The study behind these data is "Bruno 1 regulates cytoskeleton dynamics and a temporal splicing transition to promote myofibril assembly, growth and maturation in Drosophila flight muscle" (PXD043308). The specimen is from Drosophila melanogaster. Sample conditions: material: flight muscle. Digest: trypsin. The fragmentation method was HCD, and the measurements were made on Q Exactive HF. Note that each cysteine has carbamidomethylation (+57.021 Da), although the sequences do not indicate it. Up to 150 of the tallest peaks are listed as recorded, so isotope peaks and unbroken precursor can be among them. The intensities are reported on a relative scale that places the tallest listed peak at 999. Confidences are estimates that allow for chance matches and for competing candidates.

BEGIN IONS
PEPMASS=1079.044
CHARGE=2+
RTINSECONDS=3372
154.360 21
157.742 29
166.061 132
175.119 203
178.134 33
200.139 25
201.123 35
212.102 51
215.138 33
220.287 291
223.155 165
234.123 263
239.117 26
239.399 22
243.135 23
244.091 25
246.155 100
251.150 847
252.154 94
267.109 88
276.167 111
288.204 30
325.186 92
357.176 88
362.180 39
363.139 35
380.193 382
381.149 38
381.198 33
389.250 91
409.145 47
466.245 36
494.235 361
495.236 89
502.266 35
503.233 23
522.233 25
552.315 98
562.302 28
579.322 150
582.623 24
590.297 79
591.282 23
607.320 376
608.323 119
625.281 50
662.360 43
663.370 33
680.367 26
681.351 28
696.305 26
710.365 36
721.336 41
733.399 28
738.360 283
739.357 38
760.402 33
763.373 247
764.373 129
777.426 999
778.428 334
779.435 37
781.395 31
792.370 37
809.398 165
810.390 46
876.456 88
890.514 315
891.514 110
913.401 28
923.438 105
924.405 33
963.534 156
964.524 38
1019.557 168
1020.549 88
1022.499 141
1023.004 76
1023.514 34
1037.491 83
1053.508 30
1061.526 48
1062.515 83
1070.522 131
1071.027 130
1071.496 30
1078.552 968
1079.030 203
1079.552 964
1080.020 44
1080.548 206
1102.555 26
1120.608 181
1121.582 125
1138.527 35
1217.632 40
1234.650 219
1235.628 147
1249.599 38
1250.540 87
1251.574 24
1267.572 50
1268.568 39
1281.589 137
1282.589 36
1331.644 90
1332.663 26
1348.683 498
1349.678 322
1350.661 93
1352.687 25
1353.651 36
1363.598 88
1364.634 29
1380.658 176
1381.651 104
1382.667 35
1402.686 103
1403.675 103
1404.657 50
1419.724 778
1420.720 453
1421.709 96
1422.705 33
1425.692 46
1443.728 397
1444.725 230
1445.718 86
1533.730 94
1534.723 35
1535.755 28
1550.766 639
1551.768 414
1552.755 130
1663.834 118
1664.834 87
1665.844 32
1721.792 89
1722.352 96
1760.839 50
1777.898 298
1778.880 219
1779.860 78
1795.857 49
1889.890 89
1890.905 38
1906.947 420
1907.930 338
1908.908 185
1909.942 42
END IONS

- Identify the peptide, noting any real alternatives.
  LHENLMANNTELPQYLTR (0.99)

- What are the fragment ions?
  [(175.119, "y(1)+"), (215.138, "LT internal"), (223.155, "a(2)+"), (243.135, "EL internal"), (244.091, "EN internal"), (251.150, "b(2)+"), (252.154, "b(2)+ isotope"), (267.109, "HE internal"), (276.167, "y(2)+"), (357.176, "ENL internal"), (362.180, "b(3)-H2O+"), (363.139, "HEN-H2O internal"), (380.193, "b(3)+"), (381.149, "HEN internal"), (381.198, "b(3)+ isotope"), (389.250, "y(3)+"), (494.235, "b(4)+"), (495.236, "b(4)+ isotope"), (502.266, "LPQY internal"), (552.315, "y(4)+"), (579.322, "a(5)+"), (590.297, "b(5)-NH3+"), (607.320, "b(5)+"), (608.323, "b(5)+ isotope"), (625.281, "b(11)-H2O++"), (662.360, "y(5)-H2O+"), (663.370, "y(5)-H2O+ isotope"), (680.367, "y(5)+"), (710.365, "y(12)++"), (721.336, "b(6)-NH3+"), (738.360, "b(6)+"), (739.357, "b(6)+ isotope"), (760.402, "y(6)-NH3+"), (777.426, "y(6)+"), (778.428, "y(6)+ isotope"), (779.435, "y(6)+ 2nd isotope"), (792.370, "b(7)-NH3+"), (809.398, "b(7)+"), (890.514, "y(7)+"), (891.514, "y(7)+ isotope"), (923.438, "b(8)+"), (1019.557, "y(8)+"), (1022.499, "y(17)++"), (1023.004, "y(17)++ isotope"), (1023.514, "y(17)++ 2nd isotope"), (1037.491, "b(9)+"), (1070.522, "p-NH3++"), (1071.027, "p-NH3++ isotope"), (1120.608, "y(9)+"), (1138.527, "b(10)+"), (1234.650, "y(10)+"), (1250.540, "b(11)-NH3+"), (1267.572, "b(11)+"), (1268.568, "b(11)+ isotope"), (1348.683, "y(11)+"), (1349.678, "y(11)+ isotope"), (1380.658, "b(12)+"), (1381.651, "b(12)+ isotope"), (1402.686, "y(12)-NH3+"), (1419.724, "y(12)+"), (1420.720, "y(12)+ isotope"), (1533.730, "y(13)-NH3+"), (1534.723, "y(13)-NH3+ isotope"), (1550.766, "y(13)+"), (1551.768, "y(13)+ isotope"), (1663.834, "y(14)+"), (1664.834, "y(14)+ isotope"), (1665.844, "y(14)+ 2nd isotope"), (1777.898, "y(15)+"), (1889.890, "y(16)-NH3+"), (1890.905, "y(16)-NH3+ isotope"), (1906.947, "y(16)+")]

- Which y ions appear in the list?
  y1, y2, y3, y4, y5, y6, y7, y8, y9, y10, y11, y12, y13, y14, y15, y16 and y17.

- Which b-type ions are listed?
  b2, b3, b4, b5, b6, b7, b8, b9, b10, b11 and b12.

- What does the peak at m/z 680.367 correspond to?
  m/z 680.367 is assigned as y(5)+, that is, the last 5 residues (QYLTR), charge 1+.